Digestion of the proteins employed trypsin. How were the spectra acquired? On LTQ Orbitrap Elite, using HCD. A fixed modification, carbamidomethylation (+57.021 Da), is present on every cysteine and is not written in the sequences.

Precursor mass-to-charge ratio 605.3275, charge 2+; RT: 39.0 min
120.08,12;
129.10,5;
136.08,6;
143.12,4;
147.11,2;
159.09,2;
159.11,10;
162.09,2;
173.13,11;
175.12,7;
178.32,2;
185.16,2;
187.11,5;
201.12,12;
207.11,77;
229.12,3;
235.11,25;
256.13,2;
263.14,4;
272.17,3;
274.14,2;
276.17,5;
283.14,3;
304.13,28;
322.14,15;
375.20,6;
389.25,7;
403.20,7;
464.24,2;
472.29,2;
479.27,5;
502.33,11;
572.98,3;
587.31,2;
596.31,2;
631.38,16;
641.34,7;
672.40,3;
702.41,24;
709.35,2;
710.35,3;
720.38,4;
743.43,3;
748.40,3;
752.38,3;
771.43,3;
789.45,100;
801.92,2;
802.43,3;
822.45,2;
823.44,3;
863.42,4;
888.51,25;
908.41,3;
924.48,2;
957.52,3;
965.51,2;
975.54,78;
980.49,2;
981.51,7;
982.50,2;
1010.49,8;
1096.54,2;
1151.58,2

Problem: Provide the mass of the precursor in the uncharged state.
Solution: Applying (m/z − 1.00728) × 2 yields 1208.640 Da.

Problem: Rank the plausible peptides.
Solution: SFSVSAEIITR
Posterior probability: 0.99

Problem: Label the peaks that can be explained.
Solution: 789.45 [y7] | 975.54 [y9] | 207.11 [a2] | 304.13 [b3-H2O] | 235.11 [b2] | 888.51 [y8] | 702.41 [y6] | 631.38 [y5] | 322.14 [b3] | 120.08 [imm F] | 502.33 [y4] | 159.11 [int. SV-CO] | 175.12 [y1] | 389.25 [y3] | 403.20 [b4-H2O] | 276.17 [y2] | 479.27 [y9-H2O^2] | 187.11 [int. SV] | 771.43 [y7-H2O] | 256.13 [int. SVS-H2O] | 274.14 [int. SVS]

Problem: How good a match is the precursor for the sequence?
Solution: By calculation the m/z is 605.3273, which means an error of +0.3 ppm.

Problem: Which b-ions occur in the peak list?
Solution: b2 and b3.